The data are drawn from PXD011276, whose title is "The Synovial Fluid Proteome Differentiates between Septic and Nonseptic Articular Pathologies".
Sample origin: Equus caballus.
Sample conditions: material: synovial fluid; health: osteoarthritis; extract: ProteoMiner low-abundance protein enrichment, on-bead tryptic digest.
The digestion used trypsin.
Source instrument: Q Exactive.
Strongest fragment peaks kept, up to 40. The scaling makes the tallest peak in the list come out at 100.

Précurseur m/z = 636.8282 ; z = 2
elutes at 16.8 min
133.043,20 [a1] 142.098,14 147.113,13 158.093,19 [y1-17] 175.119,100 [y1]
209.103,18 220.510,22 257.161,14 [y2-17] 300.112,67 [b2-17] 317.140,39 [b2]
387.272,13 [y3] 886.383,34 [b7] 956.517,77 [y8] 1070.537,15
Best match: C[Carbamidomethyl]RPTNQEIVR
Estimated probability: 0.90
Formula: C51H89N19O17S
Mass error: +1.1 ppm
Intensity explained: 82%
Bonds covered: 3 of 9
Protein: Basement membrane-specific heparan sulfate proteoglycan core protein (HSPG2, F7DMY7)
Protein's organism: Equus caballus
Measured neutral mass: 1271.642 Da